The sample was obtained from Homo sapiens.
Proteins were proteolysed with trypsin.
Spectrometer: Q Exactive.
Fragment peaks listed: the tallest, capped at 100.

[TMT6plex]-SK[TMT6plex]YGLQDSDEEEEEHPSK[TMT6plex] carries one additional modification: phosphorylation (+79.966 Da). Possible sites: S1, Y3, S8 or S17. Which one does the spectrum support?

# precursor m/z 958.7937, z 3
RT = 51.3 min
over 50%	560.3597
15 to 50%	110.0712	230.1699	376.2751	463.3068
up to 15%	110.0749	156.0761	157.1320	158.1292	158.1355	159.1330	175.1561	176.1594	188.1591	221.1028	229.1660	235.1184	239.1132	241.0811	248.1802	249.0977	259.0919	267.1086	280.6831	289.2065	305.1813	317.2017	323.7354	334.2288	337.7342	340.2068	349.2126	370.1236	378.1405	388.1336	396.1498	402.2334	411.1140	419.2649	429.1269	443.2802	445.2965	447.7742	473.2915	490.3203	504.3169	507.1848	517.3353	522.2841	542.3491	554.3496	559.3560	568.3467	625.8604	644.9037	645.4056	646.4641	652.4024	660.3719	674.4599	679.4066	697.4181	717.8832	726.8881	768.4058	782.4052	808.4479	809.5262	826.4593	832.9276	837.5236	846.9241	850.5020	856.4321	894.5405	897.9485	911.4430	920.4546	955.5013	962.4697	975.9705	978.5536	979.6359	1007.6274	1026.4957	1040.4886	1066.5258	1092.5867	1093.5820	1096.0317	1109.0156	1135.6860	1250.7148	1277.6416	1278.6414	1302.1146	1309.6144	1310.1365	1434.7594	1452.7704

A modification at S8 accounts for b7^2 at 625.8604, b3 at 837.5236 and b4 at 894.5405, whereas one at Y3 does not. b7^2 at 625.8604, b2 at 674.4599 and b4 at 894.5405: consistent with S8, not with S1. On the basis of y2 at 463.3068, y3 at 560.3597 and y4 at 697.4181, the site that fits is S8, not S17. Result: site S8, [TMT6plex]-SK[TMT6plex]YGLQDS[Phospho]DEEEEEHPSK[TMT6plex].

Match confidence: near certain, 99%
Fragment ions:
110.07: Imm-H
230.17: cleaved tag
235.12: int. HP
239.11: int. EH-28
241.08: int. EE-18
249.10: int. EH-18
259.09: int. EE
267.11: int. EH
280.68: y3^2
289.21: a1
317.20: b1
337.73: b2^2
340.21: y4-18^2
349.21: y4^2
370.12: int. EEE-18
376.28: y1
378.14: int. EEH-18
388.13: int. EEE
396.15: int. EEH
419.26: b3^2
445.30: y2-18
447.77: b4^2
463.31: y2
504.32: b5^2
542.35: y3-18
560.36: y3
568.35: b6^2
625.86: b7^2
646.46: a2
660.37: b8-98^2
674.46: b2
679.41: y4-18
697.42: y4
717.88: b9-98^2
782.41: b10-98^2
808.45: y5-18
809.53: a3
826.46: y5
837.52: b3
846.92: b11-98^2
894.54: b4
911.44: b12-98^2
955.50: y6
975.97: b13-98^2
979.64: a5
1007.63: b5
1040.49: b14-98^2
1066.53: y7-18
1109.02: b15-98^2
1135.69: b6
1250.71: b7
1434.76: b9-98